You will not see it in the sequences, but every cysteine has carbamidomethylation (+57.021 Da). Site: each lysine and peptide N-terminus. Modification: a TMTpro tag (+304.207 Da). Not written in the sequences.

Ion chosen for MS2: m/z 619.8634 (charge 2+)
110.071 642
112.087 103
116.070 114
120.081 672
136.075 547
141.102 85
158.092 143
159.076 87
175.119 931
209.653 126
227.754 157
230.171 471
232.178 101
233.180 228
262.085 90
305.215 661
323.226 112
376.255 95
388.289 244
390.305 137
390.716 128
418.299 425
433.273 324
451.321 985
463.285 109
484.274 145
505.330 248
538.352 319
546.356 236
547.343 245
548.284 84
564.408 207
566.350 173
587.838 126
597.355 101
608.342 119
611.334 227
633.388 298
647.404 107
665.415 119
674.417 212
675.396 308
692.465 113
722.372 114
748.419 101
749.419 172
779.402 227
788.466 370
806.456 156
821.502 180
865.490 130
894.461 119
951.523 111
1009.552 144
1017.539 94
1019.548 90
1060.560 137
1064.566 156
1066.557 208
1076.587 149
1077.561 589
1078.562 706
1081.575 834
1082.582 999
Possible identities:
1. QLQNYLR - 98%
Modifications: only the fixed ones | Intensity explained: 23% | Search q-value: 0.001 | Observed mass: 1237.712 Da | Order not fixed by the main ion series: none
Labelled peaks: y1 (175.119), whole tag (305.215), Y immonium (136.075), b4 (788.466), b1 (433.273), b2 (546.356), b3 (674.417), y6 (806.456), y1-17 (158.092), b5 (951.523), R-17 immonium (112.087), y4-17 (548.284)

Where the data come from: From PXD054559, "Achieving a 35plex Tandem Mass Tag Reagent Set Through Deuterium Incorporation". The biological source of the sample is Homo sapiens. Proteolysis: trypsin. Note that fragmentation was by HCD.